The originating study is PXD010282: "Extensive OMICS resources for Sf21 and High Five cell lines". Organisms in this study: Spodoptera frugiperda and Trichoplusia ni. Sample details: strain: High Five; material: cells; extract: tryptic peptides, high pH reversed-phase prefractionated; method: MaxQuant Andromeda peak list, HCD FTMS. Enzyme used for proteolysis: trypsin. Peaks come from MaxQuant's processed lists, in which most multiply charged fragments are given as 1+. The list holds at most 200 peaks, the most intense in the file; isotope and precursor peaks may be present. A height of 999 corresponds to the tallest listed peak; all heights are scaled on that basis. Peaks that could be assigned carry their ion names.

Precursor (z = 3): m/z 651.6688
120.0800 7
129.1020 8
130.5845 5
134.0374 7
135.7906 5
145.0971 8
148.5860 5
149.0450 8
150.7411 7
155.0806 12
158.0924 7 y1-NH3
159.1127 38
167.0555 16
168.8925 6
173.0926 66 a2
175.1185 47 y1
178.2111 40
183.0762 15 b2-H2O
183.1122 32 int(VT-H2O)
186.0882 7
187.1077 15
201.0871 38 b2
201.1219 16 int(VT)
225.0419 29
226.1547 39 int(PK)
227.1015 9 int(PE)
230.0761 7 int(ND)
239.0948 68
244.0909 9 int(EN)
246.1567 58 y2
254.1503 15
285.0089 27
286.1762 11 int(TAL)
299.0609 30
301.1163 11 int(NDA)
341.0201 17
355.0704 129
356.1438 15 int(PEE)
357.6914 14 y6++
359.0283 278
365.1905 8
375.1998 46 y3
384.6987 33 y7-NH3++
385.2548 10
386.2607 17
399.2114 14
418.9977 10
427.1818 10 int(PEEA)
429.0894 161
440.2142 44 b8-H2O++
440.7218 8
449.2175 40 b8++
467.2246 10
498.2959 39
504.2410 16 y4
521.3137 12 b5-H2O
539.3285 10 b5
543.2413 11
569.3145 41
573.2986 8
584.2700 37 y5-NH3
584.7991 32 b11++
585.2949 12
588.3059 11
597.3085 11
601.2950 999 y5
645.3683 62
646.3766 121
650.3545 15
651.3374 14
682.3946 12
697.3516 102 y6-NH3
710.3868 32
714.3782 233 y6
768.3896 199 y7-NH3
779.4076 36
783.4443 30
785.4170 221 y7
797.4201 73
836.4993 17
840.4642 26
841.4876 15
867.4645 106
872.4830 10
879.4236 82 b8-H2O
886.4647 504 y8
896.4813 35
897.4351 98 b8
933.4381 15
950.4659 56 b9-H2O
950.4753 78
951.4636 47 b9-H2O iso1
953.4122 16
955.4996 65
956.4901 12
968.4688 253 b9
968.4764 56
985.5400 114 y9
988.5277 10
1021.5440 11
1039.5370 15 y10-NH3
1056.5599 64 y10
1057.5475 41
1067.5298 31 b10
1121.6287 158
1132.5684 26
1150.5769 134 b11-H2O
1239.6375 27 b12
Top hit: EAPKIENDAVTALPEEAR (high)
PTMs: none
Molecular formula: C83H137N23O31
Precursor error: -0.3 ppm
Backbone bonds with an ion: 12 of 17
Protein: NADH dehydrogenase [ubiquinone] iron-sulfur protein 4, mitochondrial (LOC113501447, A0A7E5WCD8)
Protein's organism: Trichoplusia ni